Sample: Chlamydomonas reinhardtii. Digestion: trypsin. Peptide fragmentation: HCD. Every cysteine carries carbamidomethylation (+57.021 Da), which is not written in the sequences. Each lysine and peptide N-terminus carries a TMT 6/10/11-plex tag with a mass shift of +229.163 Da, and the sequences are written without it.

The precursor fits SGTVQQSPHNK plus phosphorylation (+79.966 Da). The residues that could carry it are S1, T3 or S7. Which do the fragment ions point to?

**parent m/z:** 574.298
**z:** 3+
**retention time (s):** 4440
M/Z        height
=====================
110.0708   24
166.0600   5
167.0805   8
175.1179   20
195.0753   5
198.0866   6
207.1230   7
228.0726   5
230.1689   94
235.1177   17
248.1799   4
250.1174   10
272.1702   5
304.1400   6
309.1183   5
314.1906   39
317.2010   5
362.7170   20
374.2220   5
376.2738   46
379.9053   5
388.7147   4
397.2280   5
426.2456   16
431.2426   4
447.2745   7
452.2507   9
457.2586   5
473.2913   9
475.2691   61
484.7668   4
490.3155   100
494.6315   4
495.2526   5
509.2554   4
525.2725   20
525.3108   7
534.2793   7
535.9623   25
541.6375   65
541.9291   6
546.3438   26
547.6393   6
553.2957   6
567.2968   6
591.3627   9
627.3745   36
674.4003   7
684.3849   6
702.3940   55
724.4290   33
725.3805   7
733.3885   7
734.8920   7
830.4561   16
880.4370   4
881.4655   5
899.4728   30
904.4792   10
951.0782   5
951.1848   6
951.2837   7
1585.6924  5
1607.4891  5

On the basis of b3 at 475.2691, b5 at 702.3940 and b6 at 830.4561, the site that fits is S7, not T3. Evidence: b3 at 475.2691, b5 at 702.3940 and b6 at 830.4561. Fits S7. Does not fit S1. The answer is S7, corresponding to SGTVQQS(ph)PHNK.

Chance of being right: 0.99
Peak labels:
* 110.0708 = imm H
* 207.1230 = int(PH-CO)
* 230.1689 = whole tag
* 235.1177 = int(PH)
* 314.1906 = y3 2+
* 317.2010 = b1
* 362.7170 = y4 2+
* 374.2220 = b2
* 376.2738 = y1
* 397.2280 = y5-H3PO4 2+
* 447.2745 = a3
* 457.2586 = b3-H2O
* 473.2913 = y2-NH3
* 475.2691 = b3
* 490.3155 = y2
* 541.6375 = precursor-H3PO4 3+
* 567.2968 = b9-H3PO4 2+
* 627.3745 = y3
* 674.4003 = a5
* 684.3849 = b5-H2O
* 702.3940 = b5
* 724.4290 = y4
* 830.4561 = b6
* 899.4728 = b7-H3PO4